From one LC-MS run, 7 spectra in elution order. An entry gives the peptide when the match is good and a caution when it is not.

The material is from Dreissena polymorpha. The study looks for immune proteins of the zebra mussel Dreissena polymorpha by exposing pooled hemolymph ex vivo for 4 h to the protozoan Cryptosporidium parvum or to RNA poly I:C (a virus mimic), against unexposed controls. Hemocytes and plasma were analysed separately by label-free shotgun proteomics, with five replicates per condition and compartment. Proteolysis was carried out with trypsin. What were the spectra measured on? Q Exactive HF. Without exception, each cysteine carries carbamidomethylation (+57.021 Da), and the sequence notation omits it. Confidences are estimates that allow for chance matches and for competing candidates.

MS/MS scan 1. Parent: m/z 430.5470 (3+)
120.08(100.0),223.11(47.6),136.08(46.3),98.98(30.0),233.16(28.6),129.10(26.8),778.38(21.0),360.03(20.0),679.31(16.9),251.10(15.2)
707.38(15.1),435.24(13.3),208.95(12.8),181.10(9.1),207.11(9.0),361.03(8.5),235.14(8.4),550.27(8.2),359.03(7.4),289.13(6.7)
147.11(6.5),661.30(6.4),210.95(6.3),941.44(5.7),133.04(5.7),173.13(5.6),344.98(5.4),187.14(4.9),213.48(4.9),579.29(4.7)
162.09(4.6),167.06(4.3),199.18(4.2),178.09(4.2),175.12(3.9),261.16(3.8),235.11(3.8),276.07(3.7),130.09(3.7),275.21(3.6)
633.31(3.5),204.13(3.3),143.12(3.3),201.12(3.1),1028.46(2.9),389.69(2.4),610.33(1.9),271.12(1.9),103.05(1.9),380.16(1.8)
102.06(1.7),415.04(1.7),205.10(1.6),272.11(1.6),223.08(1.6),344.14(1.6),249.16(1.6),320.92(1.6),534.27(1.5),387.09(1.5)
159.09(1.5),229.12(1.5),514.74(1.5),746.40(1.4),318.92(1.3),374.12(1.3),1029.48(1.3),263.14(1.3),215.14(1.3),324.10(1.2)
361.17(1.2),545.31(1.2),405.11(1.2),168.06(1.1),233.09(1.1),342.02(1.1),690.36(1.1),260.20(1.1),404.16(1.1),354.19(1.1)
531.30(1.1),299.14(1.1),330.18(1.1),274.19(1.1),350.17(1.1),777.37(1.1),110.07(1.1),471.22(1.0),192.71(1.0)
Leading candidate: LFSYVEDCKK at M+1 [confident]
Matched peaks: y1 = 147.11, y2 = 275.21, y3 = 435.24, y4 = 550.27, y5 = 679.31, y6 = 778.38, y6++ = 389.69, y7 = 941.44, y7++ = 471.22, y8++ = 514.74, b2 = 261.16, b5 = 610.33, y1-H2O = 129.10, y1-NH3 = 130.09, y5-H2O = 661.30, b3-H2O = 330.18, a2 = 233.16, int VE-CO = 201.12, int FS-CO = 207.11, int SY-CO = 223.11, int VE = 229.12, int SY-H2O = 233.09, int FS = 235.11, int YV-CO = 235.14, int SY = 251.10, int YV = 263.14, int DC = 276.07, int CK = 289.13, int VED = 344.14, int SYV = 350.17, int EDC-H2O = 387.09, int DCK = 404.16, int EDC = 405.11, imm E = 102.06, imm F = 120.08, imm C(cam) = 133.04, imm Y = 136.08

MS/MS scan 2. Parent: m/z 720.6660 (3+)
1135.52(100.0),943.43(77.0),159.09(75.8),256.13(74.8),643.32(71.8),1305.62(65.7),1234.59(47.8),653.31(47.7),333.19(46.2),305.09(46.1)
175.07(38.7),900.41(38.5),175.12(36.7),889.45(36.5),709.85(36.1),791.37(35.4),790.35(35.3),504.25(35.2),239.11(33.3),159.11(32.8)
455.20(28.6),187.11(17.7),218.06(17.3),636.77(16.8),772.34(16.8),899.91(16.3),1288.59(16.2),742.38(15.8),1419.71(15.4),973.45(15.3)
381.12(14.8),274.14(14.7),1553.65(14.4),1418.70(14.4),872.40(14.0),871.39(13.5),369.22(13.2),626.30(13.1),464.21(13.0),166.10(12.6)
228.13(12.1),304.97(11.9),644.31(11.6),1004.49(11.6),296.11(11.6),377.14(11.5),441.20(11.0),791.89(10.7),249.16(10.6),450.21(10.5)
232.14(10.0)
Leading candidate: SSVSGCYLGGSDRVTEGNWK at M+1 [probable]
Matched peaks: y2 = 333.19, y4 = 504.25, y12 = 1305.62, y12++ = 653.31, y13 = 1418.70, y13++ = 709.85, y15++ = 871.39, y16++ = 899.91, y17++ = 943.43, b2 = 175.07, b3 = 274.14, y12-NH3 = 1288.59, y12-H2O++ = 644.31, b3-H2O = 256.13, int SV-CO = 159.11, int SV = 187.11, int GC = 218.06, int LGG = 228.13, int SGC = 305.09, int GCY = 381.12, imm W = 159.09, y16++ isotope = 900.41, y13 isotope = 1419.71

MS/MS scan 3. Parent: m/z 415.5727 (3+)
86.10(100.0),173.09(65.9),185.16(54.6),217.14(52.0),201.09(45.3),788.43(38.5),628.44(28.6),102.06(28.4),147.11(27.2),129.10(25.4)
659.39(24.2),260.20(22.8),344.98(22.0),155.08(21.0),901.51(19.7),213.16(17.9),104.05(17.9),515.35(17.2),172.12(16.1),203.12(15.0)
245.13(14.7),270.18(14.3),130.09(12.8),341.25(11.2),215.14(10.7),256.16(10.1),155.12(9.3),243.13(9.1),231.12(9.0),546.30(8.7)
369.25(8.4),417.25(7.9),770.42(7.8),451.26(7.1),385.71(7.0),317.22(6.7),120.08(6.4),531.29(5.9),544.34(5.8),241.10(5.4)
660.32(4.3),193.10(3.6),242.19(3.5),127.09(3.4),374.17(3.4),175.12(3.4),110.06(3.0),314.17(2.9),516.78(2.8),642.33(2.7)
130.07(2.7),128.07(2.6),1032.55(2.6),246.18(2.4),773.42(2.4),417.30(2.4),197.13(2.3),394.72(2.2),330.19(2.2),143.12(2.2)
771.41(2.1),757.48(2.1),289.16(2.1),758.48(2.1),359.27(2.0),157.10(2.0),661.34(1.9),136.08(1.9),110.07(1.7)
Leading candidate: no peptide assigned

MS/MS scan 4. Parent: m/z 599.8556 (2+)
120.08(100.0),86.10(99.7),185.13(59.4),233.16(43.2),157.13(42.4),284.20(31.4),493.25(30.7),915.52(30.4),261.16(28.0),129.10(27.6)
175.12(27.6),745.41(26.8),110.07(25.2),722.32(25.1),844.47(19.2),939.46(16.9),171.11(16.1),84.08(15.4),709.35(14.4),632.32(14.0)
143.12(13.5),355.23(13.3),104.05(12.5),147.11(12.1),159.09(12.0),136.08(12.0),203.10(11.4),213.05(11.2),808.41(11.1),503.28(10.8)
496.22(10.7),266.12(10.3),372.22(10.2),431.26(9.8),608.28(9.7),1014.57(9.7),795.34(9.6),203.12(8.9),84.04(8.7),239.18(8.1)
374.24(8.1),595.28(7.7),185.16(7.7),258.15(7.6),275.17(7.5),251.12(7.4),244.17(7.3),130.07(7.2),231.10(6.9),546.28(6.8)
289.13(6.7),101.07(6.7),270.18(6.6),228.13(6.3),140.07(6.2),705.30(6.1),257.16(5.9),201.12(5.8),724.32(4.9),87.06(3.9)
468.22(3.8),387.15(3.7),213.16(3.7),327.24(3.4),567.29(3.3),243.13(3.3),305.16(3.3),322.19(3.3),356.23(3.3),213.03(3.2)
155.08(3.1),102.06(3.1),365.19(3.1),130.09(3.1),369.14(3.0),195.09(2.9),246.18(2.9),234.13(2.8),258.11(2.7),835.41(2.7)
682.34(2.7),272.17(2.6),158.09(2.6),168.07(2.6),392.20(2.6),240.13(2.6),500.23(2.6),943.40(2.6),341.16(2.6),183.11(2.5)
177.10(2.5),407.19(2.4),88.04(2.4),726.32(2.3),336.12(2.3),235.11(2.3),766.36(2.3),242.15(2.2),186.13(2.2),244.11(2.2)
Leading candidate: ALVAVIEEQVK [likely]
Matched peaks: y1 = 147.11, y2 = 246.18, y3 = 374.24, y4 = 503.28, y5 = 632.32, y6 = 745.41, y7 = 844.47, y8 = 915.52, y9 = 1014.57, b2 = 185.13, b3 = 284.20, b4 = 355.23, y1-H2O = 129.10, y1-NH3 = 130.09, y3-H2O = 356.23, a2 = 157.13, a4 = 327.24, int VAV = 270.18, int EEQ-H2O = 369.14, int EEQ = 387.15, int IEEQ = 500.23, imm E-H2O = 84.04, imm K-NH3 = 84.08, imm L/I = 86.10, imm Q = 101.07, imm E = 102.06

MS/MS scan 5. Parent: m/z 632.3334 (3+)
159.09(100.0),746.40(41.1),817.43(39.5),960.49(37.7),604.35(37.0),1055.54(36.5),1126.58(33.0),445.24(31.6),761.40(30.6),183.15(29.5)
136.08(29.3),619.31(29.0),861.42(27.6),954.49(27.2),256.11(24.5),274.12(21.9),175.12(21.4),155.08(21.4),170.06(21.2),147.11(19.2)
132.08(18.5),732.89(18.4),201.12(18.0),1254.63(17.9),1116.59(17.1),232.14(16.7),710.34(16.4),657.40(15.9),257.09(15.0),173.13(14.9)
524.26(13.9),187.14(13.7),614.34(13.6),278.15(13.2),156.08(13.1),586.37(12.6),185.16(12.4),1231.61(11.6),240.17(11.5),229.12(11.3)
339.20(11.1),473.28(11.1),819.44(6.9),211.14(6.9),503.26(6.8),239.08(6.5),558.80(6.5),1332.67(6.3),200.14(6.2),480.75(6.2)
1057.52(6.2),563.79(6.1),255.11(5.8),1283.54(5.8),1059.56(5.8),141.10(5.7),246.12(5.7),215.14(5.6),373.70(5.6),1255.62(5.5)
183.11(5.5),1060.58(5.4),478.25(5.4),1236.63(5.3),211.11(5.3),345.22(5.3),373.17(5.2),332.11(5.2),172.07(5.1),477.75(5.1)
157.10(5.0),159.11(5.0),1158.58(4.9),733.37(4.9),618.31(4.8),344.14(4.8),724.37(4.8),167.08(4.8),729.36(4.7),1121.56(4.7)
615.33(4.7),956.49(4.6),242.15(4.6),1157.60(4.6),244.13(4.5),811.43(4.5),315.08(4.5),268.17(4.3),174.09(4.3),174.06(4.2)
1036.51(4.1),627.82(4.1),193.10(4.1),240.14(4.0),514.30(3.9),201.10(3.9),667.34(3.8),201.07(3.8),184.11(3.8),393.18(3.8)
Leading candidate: WSVGPIQATHCALQIGR at M+1 [confident]
Matched peaks: y1 = 175.12, y2 = 232.14, y3 = 345.22, y4 = 473.28, y5 = 586.37, y6 = 657.40, y7 = 817.43, y8 = 954.49, y8++ = 477.75, y9 = 1055.54, y10 = 1126.58, y10++ = 563.79, y11 = 1254.63, y11++ = 627.82, y13++ = 732.89, y14++ = 761.40, b2 = 274.12, y11-H2O = 1236.63, y11-NH3++ = 619.31, y13-NH3++ = 724.37, b2-H2O = 256.11, a2 = 246.12, int SVG = 244.13, int GPI = 268.17, int PIQ = 339.20, imm W = 159.09, y8++ isotope = 478.25

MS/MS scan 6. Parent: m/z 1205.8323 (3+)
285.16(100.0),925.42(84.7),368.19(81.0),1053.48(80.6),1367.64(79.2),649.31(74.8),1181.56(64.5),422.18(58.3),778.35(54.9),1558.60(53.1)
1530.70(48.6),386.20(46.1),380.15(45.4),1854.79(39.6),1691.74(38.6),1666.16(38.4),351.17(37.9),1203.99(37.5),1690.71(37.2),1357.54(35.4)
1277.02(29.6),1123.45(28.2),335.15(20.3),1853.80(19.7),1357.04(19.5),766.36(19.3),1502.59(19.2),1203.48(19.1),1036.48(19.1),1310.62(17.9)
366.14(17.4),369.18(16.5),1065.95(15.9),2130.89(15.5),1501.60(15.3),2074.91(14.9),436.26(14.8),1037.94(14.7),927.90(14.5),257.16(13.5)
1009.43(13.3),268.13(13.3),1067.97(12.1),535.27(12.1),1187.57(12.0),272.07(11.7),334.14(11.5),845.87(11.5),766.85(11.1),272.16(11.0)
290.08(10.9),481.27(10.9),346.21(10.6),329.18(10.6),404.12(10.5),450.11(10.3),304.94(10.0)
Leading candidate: NGITLNCECFCN(+0.98)GGYYCYGEKQFENLSCR at M+1 [probable]
Matched peaks: y2 = 335.15, y3 = 422.18, y4 = 535.27, y5 = 649.31, y6 = 778.35, y7 = 925.42, y8 = 1053.48, y9 = 1181.56, y10 = 1310.62, y11 = 1367.64, y12 = 1530.70, y13 = 1690.71, y13++ = 845.87, y14 = 1853.80, y17 = 2130.89, y17++ = 1065.95, y19++ = 1203.48, y20++ = 1277.02, y21++ = 1357.04, y23++ = 1501.60, y24++ = 1558.60, b3 = 285.16, b4 = 386.20, b3-NH3 = 268.13, b4-H2O = 368.19, b4-NH3 = 369.18, b5-H2O = 481.27, a3 = 257.16, int CE-H2O = 272.07, int GIT = 272.16, int CE = 290.08, int TLN = 329.18, int NCE = 404.12, int CEC = 450.11, y19++ isotope = 1203.99, y21++ isotope = 1357.54, y14 isotope = 1854.79

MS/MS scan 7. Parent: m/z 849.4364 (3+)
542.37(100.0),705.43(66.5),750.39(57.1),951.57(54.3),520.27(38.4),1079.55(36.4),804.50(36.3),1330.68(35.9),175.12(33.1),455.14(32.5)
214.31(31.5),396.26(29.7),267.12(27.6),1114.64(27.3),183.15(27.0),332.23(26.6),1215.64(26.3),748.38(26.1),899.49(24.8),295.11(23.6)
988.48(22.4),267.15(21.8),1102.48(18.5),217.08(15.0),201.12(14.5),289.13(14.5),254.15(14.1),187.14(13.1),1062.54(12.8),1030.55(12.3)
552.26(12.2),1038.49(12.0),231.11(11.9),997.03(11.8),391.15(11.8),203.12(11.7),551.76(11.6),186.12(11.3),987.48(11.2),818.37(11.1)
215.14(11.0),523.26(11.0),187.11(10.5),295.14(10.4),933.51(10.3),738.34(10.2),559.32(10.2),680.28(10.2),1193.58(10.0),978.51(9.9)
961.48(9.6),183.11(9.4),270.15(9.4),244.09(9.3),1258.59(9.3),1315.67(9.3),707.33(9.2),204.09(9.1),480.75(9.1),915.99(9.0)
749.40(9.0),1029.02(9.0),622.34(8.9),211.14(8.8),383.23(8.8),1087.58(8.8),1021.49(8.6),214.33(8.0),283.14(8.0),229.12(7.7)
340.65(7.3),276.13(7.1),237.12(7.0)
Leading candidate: M(+15.99)FCKPPPIDLDTYFVYPIGKK at M+1 [confident]
Matched peaks: y3 = 332.23, y5 = 542.37, y6 = 705.43, y7 = 804.50, y8 = 951.57, y9 = 1114.64, y11 = 1330.68, y16++ = 933.51, b2 = 295.11, b3 = 455.14, b5 = 680.28, b5++ = 340.65, b8 = 987.48, b9++ = 551.76, b2-CH4SO = 231.11, b12-H2O++ = 707.33, a2 = 267.12, int PIGK = 396.26, int PPPID = 520.27, b9++ isotope = 552.26